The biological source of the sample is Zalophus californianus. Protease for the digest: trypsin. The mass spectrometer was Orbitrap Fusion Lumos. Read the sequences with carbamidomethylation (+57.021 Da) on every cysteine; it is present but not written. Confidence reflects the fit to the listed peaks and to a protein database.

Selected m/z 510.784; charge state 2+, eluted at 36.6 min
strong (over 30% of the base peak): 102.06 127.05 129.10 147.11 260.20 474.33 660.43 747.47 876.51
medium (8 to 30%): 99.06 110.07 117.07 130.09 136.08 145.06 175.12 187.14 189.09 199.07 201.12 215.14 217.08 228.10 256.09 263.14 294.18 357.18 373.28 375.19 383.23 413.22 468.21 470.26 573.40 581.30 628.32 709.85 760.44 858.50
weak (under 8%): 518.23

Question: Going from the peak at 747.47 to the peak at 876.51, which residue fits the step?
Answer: They sit 129.04 apart, and that matches glutamate (E) (residue mass 129.04).

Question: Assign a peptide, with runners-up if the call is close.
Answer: GSESSVTILK (confident)

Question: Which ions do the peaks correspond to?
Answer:
| m/z | ion |
|---|---|
| 102.06 | Imm-E |
| 117.07 | a2 |
| 127.05 | b2-H2O |
| 129.10 | y1-H2O |
| 130.09 | y1-NH3 |
| 145.06 | b2 |
| 147.11 | y1 |
| 187.14 | internal TI-CO |
| 189.09 | internal SE-CO |
| 199.07 | internal SE-H2O |
| 201.12 | internal VT |
| 215.14 | internal TI |
| 217.08 | internal SE |
| 256.09 | b3-H2O |
| 260.20 | y2 |
| 373.28 | y3 |
| 375.19 | internal SSVT |
| 474.33 | y4 |
| 573.40 | y5 |
| 660.43 | y6 |
| 747.47 | y7 |
| 858.50 | y8-H2O |
| 876.51 | y8 |

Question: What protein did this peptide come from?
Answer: Neural cell adhesion molecule L1-like protein (CHL1, A0A6J2CCV9), residues 261 to 270.